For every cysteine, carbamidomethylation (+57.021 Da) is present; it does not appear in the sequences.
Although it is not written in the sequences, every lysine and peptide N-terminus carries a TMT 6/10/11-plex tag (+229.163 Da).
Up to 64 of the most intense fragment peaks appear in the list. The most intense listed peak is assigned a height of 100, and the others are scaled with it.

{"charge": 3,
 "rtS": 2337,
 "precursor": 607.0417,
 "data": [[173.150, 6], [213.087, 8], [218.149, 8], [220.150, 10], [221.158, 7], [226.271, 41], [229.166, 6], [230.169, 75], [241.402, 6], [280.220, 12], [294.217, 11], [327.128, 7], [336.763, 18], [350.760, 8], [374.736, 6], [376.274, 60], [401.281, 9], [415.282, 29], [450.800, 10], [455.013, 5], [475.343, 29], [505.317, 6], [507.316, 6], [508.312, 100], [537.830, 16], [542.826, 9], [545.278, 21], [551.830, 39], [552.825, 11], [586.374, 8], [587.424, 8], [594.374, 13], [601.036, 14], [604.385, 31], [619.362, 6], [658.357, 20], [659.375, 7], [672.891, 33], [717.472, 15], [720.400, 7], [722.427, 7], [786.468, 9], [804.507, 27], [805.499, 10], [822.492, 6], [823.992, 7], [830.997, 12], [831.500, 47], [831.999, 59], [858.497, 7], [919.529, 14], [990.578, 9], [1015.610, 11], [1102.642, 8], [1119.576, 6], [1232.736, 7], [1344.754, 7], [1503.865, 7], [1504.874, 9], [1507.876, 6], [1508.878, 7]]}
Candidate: KLEADSLEVK, 99%
Modified residues: only the fixed ones
Chemical formula: C73[13C]12H146N15[15N]3O24
Calculated mass: 1818.1071 Da
Cleavages seen: 9 of 9
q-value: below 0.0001
Organism: Homo sapiens
Order taken from the database: none
Peak annotations: 508.312 [b5++]; 230.169 [tag ion]; 376.274 [y1]; 551.830 [b6++]; 672.891 [b8++]; 604.385 [y3]; 475.343 [y2]; 415.282 [b3++]; 804.507 [y5]; 717.472 [y4]; 919.529 [y6]; 601.036 [p-H2O+++]; 1015.610 [b5]; 294.217 [b1++]; 450.800 [b4++]; 542.826 [b6-H2O++]; 990.578 [y7]; 1102.642 [b6]; 587.424 [b1]; 586.374 [y3-H2O]; 350.760 [b2++]; 722.427 [b9++]

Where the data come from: Species sampled: Homo sapiens. Recorded for this sample: strain: SaOS-2; material: osteosarcoma cells; tmt mix: MST4 overexpression and empty vector control, three replicates each. Digestion was done with trypsin. The instrument in this experiment was Orbitrap Fusion; ions were fragmented by HCD.